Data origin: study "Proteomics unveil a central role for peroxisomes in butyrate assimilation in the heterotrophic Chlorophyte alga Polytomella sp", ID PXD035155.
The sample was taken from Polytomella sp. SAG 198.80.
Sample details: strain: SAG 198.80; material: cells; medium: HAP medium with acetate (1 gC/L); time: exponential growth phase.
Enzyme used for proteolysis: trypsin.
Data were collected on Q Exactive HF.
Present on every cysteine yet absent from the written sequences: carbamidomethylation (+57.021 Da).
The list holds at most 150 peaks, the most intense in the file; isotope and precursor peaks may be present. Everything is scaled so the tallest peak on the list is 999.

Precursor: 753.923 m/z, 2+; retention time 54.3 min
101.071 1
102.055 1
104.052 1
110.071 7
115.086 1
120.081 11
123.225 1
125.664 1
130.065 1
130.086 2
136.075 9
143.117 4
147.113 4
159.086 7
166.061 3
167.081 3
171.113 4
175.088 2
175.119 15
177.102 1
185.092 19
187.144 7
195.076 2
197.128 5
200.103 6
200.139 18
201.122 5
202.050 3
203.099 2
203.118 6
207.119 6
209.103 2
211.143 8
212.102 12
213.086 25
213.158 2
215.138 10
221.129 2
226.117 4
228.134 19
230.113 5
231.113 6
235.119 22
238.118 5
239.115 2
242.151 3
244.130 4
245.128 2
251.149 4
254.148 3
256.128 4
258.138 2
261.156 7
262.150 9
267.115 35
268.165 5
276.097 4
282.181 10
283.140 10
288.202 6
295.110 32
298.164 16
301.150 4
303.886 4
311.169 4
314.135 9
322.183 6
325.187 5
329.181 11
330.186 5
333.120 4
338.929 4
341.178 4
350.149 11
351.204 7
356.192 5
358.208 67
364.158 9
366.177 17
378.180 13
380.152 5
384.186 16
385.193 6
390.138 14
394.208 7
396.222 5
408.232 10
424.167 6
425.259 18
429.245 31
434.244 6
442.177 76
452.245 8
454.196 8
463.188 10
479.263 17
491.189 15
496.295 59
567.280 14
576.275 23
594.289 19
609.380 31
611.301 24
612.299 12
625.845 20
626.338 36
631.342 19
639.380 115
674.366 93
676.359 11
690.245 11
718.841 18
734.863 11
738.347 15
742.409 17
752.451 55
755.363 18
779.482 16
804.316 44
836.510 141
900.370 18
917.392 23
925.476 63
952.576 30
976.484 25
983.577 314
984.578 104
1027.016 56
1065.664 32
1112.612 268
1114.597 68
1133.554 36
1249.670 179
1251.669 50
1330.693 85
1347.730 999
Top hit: M(ox)FFLTVLPIAPNK
Confidence: probable, 90%
Formula: C73H115N15O17S
Labelled peaks: 639.380 [y6], 442.177 [b3], 358.208 [y3], 267.115 [a2], 1065.664 [y10], 295.110 [b2], 429.245 [y4], 952.576 [y9], 378.180 [b3-CH4SO], 120.081 [immonium F], 261.156 [y2], 424.167 [b3-H2O], 231.113 [b2-CH4SO], 341.178 [y3-NH3], 244.130 [y2-NH3], 147.113 [y1], 130.086 [y1-NH3], 104.052 [immonium M]